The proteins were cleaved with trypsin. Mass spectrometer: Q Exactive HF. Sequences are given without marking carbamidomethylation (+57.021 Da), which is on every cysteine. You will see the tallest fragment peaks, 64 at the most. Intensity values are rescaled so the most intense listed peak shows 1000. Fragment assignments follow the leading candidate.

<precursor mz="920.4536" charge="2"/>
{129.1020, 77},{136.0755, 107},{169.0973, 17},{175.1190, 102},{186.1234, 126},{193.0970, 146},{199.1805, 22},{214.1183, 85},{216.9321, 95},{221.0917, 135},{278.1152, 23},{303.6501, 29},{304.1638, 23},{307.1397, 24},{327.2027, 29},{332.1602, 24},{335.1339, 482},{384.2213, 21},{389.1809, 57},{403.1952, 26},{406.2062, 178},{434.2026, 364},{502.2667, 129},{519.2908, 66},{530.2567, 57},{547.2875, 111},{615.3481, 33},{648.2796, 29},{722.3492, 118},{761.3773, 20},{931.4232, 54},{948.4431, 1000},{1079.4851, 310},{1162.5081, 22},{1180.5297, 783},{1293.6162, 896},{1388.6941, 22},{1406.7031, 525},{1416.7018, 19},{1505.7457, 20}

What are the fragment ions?
mz,ion
136.0755,imm. Y
175.1190,y1
186.1234,int NV-28
193.0970,a2
214.1183,int NV
221.0917,b2
278.1152,int YN
304.1638,y2
307.1397,a3
327.2027,int NVI
335.1339,b3
406.2062,a4
434.2026,b4
519.2908,a5
530.2567,b5-17
547.2875,b5
722.3492,y6
931.4232,y8-17
948.4431,y8
1079.4851,y9
1180.5297,y10
1293.6162,y11
1388.6941,y12-18
1406.7031,y12

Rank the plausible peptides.
GYNVIITMPETMSVER
Estimated confidence: 0.99

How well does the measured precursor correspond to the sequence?
The calculated m/z comes out at 920.4526, for an error of +1.1 ppm.